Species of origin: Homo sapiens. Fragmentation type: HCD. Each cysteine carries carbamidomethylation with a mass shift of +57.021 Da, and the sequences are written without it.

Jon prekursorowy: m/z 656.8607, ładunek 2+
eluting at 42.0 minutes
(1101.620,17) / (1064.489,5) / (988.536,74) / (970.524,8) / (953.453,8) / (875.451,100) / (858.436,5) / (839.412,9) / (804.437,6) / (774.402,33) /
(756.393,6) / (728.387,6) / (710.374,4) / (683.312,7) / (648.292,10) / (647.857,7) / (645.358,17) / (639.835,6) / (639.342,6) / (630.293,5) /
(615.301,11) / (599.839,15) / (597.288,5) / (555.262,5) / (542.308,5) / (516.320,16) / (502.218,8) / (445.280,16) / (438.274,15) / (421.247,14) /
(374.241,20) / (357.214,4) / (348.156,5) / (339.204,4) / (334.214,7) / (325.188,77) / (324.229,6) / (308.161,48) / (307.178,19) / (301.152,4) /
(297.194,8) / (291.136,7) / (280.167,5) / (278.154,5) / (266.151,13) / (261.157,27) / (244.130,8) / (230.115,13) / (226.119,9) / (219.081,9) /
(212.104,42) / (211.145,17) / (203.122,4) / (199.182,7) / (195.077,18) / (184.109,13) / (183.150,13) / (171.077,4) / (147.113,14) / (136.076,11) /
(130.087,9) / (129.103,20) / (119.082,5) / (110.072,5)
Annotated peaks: 129.103 -> y1-H2O, 130.087 -> y1-NH3, 147.113 -> y1, 183.150 -> int(PL-CO), 184.109 -> a2, 195.077 -> b2-NH3, 211.145 -> int(PL), 212.104 -> b2, 244.130 -> y2-NH3, 261.157 -> y2, 297.194 -> a3, 307.178 -> b3-H2O, 308.161 -> b3-NH3, 324.229 -> int(PLL), 325.188 -> b3, 357.214 -> y3-NH3, 374.241 -> y3, 421.247 -> b4-NH3, 438.274 -> b4, 445.280 -> y4, 516.320 -> y5, 542.308 -> y10-H2O 2+, 599.839 -> y11 2+, 645.358 -> y6, 647.857 -> precursor-H2O 2+, 756.393 -> y7-H2O, 774.402 -> y7, 875.451 -> y8, 970.524 -> y9-H2O, 988.536 -> y9, 1101.620 -> y10
Peptide: NPLLTEEAALNK [0.99]
Mods: none
Formula: C57H97N15O20
Calculated mass: 1311.7034 Da
Bond coverage: 11 of 11
Precursor neutral mass: 1311.707 Da
Order taken from the database: none